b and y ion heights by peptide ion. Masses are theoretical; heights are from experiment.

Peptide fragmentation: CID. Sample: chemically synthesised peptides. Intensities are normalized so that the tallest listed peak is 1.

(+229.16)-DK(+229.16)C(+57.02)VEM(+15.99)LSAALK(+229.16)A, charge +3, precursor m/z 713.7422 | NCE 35
BEGIN PEAKS
345.197 | 0.182 [b1]
431.746 | 0.091 [b3^2]
447.313 | 0.454 [y2]
481.281 | 0.273 [b4^2]
545.802 | 0.636 [b5^2]
560.397 | 0.545 [y3]
619.320 | 0.363 [b6^2]
631.434 | 0.636 [y4]
675.862 | 0.363 [b7^2]
702.455 | 0.454 [b2]
719.386 | 0.182 [y11^2]
754.896 | 0.454 [b9^2]
789.503 | 0.727 [y6]
790.415 | 1.000 [b10^2]
846.957 | 0.363 [b11^2]
898.015 | 0.273 [y12^2]
902.587 | 0.273 [y7]
961.554 | 0.273 [b4]
END PEAKS

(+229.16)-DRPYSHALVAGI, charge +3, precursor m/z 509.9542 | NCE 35
BEGIN PEAKS
189.123 | 0.120 [y2]
260.160 | 0.120 [y3]
345.197 | 0.010 [b1]
359.229 | 0.040 [y4]
381.211 | 0.130 [b4^2]
465.756 | 0.020 [y9^2]
472.313 | 0.050 [y5]
493.256 | 0.070 [b6^2]
528.775 | 0.150 [b7^2]
585.317 | 0.520 [b8^2]
634.851 | 1.000 [b9^2]
670.370 | 0.810 [b10^2]
698.880 | 0.670 [b11^2]
END PEAKS

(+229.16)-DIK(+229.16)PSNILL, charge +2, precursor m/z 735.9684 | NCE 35
BEGIN PEAKS
345.197 | 0.080 [b1]
458.281 | 0.020 [b2]
500.316 | 0.030 [b5^2]
557.337 | 0.530 [b6^2]
613.879 | 0.900 [b7^2]
656.398 | 0.180 [y6]
670.421 | 1.000 [b8^2]
815.539 | 0.110 [b3]
1013.656 | 0.040 [y7]
1113.667 | 0.020 [b6]
1126.740 | 0.060 [y8]
1226.751 | 0.010 [b7]
END PEAKS

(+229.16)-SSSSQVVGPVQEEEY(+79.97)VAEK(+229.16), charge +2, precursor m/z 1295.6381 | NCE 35
BEGIN PEAKS
376.276 | 0.080 [y1]
404.234 | 0.020 [b2]
491.266 | 0.050 [b3]
505.318 | 0.080 [y2]
576.355 | 0.160 [y3]
578.298 | 0.100 [b4]
675.424 | 0.070 [y4]
706.357 | 0.480 [b5]
805.425 | 0.770 [b6]
843.895 | 0.020 [y12^2]
904.494 | 1.000 [b7]
918.453 | 0.090 [y5]
961.515 | 0.320 [b8]
1047.496 | 0.040 [y6]
1050.509 | 0.020 [y16^2]
1058.568 | 0.020 [b9]
1137.541 | 0.010 [y18^2]
1157.636 | 0.180 [b10]
1176.539 | 0.020 [y7]
1285.695 | 0.040 [b11]
1414.738 | 0.090 [b12]
1433.640 | 0.020 [y9]
1532.708 | 0.100 [y10]
1543.780 | 0.070 [b13]
1629.761 | 0.220 [y11]
1672.823 | 0.060 [b14]
1686.782 | 0.730 [y12]
1785.851 | 0.240 [y13]
1884.919 | 0.080 [y14]
1915.852 | 0.040 [b15]
END PEAKS

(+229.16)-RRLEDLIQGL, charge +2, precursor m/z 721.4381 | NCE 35
BEGIN PEAKS
317.182 | 0.070 [y3]
386.271 | 0.040 [b1]
430.266 | 0.020 [y4]
450.267 | 1.000 [b5^2]
506.809 | 0.110 [b6^2]
542.372 | 0.060 [b2]
543.350 | 0.100 [y5]
563.351 | 0.220 [b7^2]
627.380 | 0.250 [b8^2]
655.456 | 0.250 [b3]
655.891 | 0.320 [b9^2]
658.377 | 0.020 [y6]
784.499 | 0.110 [b4]
899.526 | 0.420 [b5]
900.504 | 0.130 [y8]
1012.610 | 0.010 [b6]
1056.605 | 0.050 [y9]
1125.694 | 0.020 [b7]
END PEAKS

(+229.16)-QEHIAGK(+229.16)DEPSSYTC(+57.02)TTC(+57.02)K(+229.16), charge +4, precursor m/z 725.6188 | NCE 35
BEGIN PEAKS
268.657 | 0.050 [y2^2]
312.669 | 0.060 [b3^2]
319.181 | 0.060 [y3^2]
358.229 | 0.010 [b1]
369.211 | 0.120 [b4^2]
376.276 | 0.290 [y1]
404.729 | 0.060 [b5^2]
408.248 | 0.020 [b7^3]
433.240 | 0.020 [b6^2]
446.591 | 0.130 [b8^3]
449.720 | 0.090 [y5^2]
487.271 | 0.040 [b2]
489.605 | 0.190 [b9^3]
500.244 | 0.110 [y6^2]
521.956 | 0.020 [b10^3]
536.306 | 0.980 [y2]
550.967 | 0.060 [b11^3]
579.977 | 0.080 [b12^3]
581.775 | 0.030 [y7^2]
611.869 | 0.030 [b7^2]
624.330 | 0.140 [b3]
625.291 | 0.160 [y8^2]
634.332 | 0.200 [b13^3]
637.354 | 0.650 [y3]
668.014 | 0.960 [b14^3]
669.383 | 0.420 [b8^2]
679.001 | 0.020 [y13^3]
698.008 | 0.120 [y14^3]
717.334 | 0.830 [y10^2]
721.358 | 0.010 [b15^3]
733.904 | 0.270 [b9^2]
737.414 | 0.070 [b4]
738.402 | 0.450 [y4]
755.040 | 0.480 [b16^3]
759.382 | 0.070 [y16^3]
782.430 | 0.340 [b10^2]
788.723 | 1.000 [b17^3]
808.451 | 0.030 [b5]
825.946 | 0.070 [b11^2]
839.369 | 0.010 [y12^2]
842.066 | 0.260 [b18^3]
869.462 | 0.060 [b12^2]
898.432 | 0.250 [y5]
950.994 | 0.320 [b13^2]
999.480 | 0.100 [y6]
1001.518 | 0.360 [b14^2]
1017.997 | 0.010 [y13^2]
1046.508 | 0.050 [y14^2]
1081.533 | 0.210 [b15^2]
1132.057 | 0.080 [b16^2]
1138.569 | 0.010 [y16^2]
1182.581 | 0.050 [b17^2]
1249.575 | 0.010 [y8]
1433.660 | 0.010 [y10]
END PEAKS

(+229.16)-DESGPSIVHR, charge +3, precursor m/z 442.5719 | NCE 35
BEGIN PEAKS
312.178 | 0.333 [y2]
354.711 | 1.000 [y6^2]
411.246 | 1.000 [y3]
524.330 | 0.333 [y4]
611.362 | 0.333 [y5]
618.293 | 1.000 [b4]
END PEAKS

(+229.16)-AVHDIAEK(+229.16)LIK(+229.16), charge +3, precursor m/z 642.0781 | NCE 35
BEGIN PEAKS
301.207 | 0.298 [b1]
301.726 | 0.035 [y3^2]
326.684 | 0.070 [b4^2]
376.276 | 0.526 [y1]
383.226 | 0.018 [b5^2]
400.276 | 0.351 [b2]
418.745 | 0.035 [b6^2]
480.355 | 0.860 [y4^2]
483.266 | 0.035 [b7^2]
489.360 | 0.351 [y2]
537.335 | 0.193 [b3]
544.876 | 0.368 [y5^2]
580.394 | 0.456 [y6^2]
602.444 | 0.316 [y3]
636.936 | 0.860 [y7^2]
652.362 | 1.000 [b4]
661.895 | 0.456 [b8^2]
694.450 | 0.421 [y8^2]
718.437 | 0.614 [b9^2]
762.979 | 0.825 [y9^2]
765.446 | 0.158 [b5]
774.979 | 0.474 [b10^2]
812.514 | 0.491 [y10^2]
836.483 | 0.140 [b6]
959.702 | 0.070 [y4]
965.525 | 0.228 [b7]
1088.744 | 0.035 [y5]
1159.781 | 0.053 [y6]
1272.865 | 0.035 [y7]
END PEAKS

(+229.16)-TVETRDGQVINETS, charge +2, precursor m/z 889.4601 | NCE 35
BEGIN PEAKS
331.218 | 0.100 [b1]
430.286 | 0.160 [b2]
450.183 | 0.020 [y4]
494.767 | 0.020 [b7^2]
559.329 | 0.840 [b3]
563.267 | 0.020 [y5]
608.330 | 0.240 [b9^2]
660.377 | 0.080 [b4]
662.336 | 0.010 [y6]
664.872 | 0.290 [b10^2]
721.894 | 0.570 [b11^2]
724.355 | 0.020 [y13^2]
786.415 | 1.000 [b12^2]
790.394 | 0.010 [y7]
816.478 | 0.080 [b5]
836.939 | 0.420 [b13^2]
847.416 | 0.030 [y8]
931.505 | 0.760 [b6]
988.526 | 0.050 [b7]
1116.585 | 0.140 [b8]
1118.544 | 0.060 [y10]
1215.653 | 0.220 [b9]
1219.591 | 0.490 [y11]
1328.737 | 0.270 [b10]
1348.634 | 0.130 [y12]
1442.780 | 0.060 [b11]
1447.702 | 0.160 [y13]
1571.823 | 0.020 [b12]
END PEAKS

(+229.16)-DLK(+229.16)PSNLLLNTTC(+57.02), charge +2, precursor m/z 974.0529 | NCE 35
BEGIN PEAKS
280.096 | 0.010 [y2]
345.197 | 0.120 [b1]
381.144 | 0.010 [y3]
458.281 | 0.040 [b2]
495.187 | 0.020 [y4]
557.337 | 0.210 [b6^2]
608.271 | 0.030 [y5]
613.879 | 0.320 [b7^2]
670.421 | 1.000 [b8^2]
721.355 | 0.020 [y6]
726.963 | 0.920 [b9^2]
783.985 | 0.720 [b10^2]
815.539 | 0.600 [b3]
834.439 | 0.360 [y7]
885.032 | 0.300 [b12^2]
912.592 | 0.020 [b4]
999.624 | 0.030 [b5]
1113.667 | 0.100 [b6]
1132.567 | 0.190 [y10]
1226.751 | 0.200 [b7]
1339.835 | 0.330 [b8]
1452.919 | 0.300 [b9]
1489.825 | 0.040 [y11]
1566.962 | 0.080 [b10]
1602.909 | 0.100 [y12]
1668.010 | 0.020 [b11]
END PEAKS